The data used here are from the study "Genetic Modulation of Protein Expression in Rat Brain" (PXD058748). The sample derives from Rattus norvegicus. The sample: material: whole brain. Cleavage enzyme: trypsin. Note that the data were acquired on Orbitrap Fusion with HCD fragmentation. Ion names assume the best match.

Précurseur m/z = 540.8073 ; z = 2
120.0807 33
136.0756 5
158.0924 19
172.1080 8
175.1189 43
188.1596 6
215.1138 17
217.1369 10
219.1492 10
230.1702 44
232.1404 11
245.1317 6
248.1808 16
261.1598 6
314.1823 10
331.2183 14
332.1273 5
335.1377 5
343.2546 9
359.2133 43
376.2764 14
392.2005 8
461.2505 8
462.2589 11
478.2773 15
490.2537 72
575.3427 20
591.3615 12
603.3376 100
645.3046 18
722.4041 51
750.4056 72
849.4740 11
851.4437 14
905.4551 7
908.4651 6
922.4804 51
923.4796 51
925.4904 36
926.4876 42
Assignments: 175.1189 (y(1) +R); 232.1404 (y(2) +G); 478.2773 (y(4) +FV); 591.3615 (y(5) +I); 722.4041 (y(6) +M); 359.2133 (b(1) +[+229.1629]-E); 490.2537 (b(2) +M); 603.3376 (b(3) +I); 750.4056 (b(4) +F); 849.4740 (b(5) +V); 158.0924 (y(1)-NH3); 215.1138 (y(2)-NH3); 314.1823 (y(3)-NH3); 461.2505 (y(4)-NH3); 331.2183 (a(1)); 462.2589 (a(2)); 575.3427 (a(3)); 217.1369 (internal MI-CO); 245.1317 (internal MI); 261.1598 (internal IF); 392.2005 (internal MIF); 120.0807 (F immonium); 230.1702 (whole tag)
Candidates, best first:
  [+229.1629]-EMIFVGR	99%
Intensity explained: 68%
Backbone bonds with an ion: 6 of 6
Order taken from the database: none